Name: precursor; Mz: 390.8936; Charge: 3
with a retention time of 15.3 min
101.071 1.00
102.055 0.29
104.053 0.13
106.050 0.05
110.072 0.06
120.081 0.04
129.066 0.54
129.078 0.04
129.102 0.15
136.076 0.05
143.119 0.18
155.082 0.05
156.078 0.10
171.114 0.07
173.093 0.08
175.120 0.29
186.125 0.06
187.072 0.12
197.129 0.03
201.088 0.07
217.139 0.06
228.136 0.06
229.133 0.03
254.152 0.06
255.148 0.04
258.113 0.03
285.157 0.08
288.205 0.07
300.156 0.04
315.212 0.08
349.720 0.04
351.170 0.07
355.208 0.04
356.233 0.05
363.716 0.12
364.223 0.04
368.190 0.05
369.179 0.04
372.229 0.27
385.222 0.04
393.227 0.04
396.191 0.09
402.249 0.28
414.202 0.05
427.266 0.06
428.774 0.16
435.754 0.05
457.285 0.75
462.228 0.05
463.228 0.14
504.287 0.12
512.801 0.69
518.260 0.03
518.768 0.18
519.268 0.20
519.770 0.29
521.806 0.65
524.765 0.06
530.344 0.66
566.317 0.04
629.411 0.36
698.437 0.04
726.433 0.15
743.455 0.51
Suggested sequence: GAEGLNVKNLR 99%
Elemental formula: C49H87N17O16 | Cleavages seen: 9 of 10 | Protein match: Rhodanese-related sulfurtransferase (SAMN02745219_00175, A0A1M6AJZ1) | Residues: 208-218 | Observed mass: 1169.659 Da | Specificity: one end was not made by the enzyme
Peaks accounted for:
- a2, 101.071
- y8^2, 457.285
- y9-18^2, 512.801
- y4, 530.344
- y9^2, 521.806
- b2, 129.066
- y6, 743.455
- y5, 629.411
- immonium E, 102.055
- y1, 175.120
- y3, 402.249
- y6^2, 372.229
- GL-28 internal, 143.119
- y7^2, 428.774
- y6-17, 726.433
- EG internal, 187.072
- y6-17^2, 363.716
- y5^2, 315.212
- AE-28 internal, 173.093
- GLN internal, 285.157
- GL internal, 171.114
- y2, 288.205
- AE internal, 201.088
- LN internal, 228.136
- KNL internal, 356.233
- EGLN internal, 414.202
- EGL internal, 300.156
- b3, 258.113

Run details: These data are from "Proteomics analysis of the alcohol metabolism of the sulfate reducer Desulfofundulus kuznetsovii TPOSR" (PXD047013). Material from Desulfofundulus sp. TPOSR was analysed. The peptides result from digestion with trypsin. Which instrument and fragmentation? Orbitrap Exploris 480 and HCD.